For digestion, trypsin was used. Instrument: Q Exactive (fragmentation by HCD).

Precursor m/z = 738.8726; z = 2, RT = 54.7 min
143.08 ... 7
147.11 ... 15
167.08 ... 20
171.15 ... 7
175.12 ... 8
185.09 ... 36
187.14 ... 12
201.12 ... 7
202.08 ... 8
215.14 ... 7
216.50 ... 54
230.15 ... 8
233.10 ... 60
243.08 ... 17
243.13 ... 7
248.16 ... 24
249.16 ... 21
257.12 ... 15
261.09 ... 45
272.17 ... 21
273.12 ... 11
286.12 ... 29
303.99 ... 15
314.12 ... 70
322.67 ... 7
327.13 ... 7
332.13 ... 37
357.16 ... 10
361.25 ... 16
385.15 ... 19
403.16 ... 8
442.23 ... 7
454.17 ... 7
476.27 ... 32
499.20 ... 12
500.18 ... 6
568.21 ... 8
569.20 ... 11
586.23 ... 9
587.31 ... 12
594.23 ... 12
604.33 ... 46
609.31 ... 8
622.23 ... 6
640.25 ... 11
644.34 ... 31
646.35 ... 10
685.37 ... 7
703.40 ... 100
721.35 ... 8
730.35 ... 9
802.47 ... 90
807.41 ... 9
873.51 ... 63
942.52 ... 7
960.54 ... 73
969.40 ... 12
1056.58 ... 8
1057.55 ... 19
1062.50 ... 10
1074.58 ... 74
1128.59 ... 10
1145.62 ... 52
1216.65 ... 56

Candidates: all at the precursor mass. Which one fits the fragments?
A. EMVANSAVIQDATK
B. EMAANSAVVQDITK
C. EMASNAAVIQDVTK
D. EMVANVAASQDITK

Answer: B (EMAANSAVVQDITK).

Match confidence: 99%
What each peak is: 143.08 = int(AA) | 147.11 = y1 | 187.14 = int(IT-CO) | 202.08 = int(NS) | 215.14 = int(IT) | 230.15 = y2-H2O | 233.10 = a2 | 243.08 = b2-H2O | 248.16 = y2 | 257.12 = int(AAN) | 261.09 = b2 | 273.12 = int(ANS) | 314.12 = b3-H2O | 332.13 = b3 | 361.25 = y3 | 385.15 = b4-H2O | 403.16 = b4 | 442.23 = int(VVQD) | 476.27 = y4 | 499.20 = b5-H2O | 500.18 = b5-NH3 | 586.23 = b6-H2O | 587.31 = y5-NH3 | 604.33 = y5 | 703.40 = y6 | 730.35 = precursor-NH3++ | 802.47 = y7 | 873.51 = y8 | 942.52 = y9-H2O | 960.54 = y9 | 1056.58 = y10-H2O | 1057.55 = y10-NH3 | 1074.58 = y10 | 1128.59 = y11-NH3 | 1145.62 = y11 | 1216.65 = y12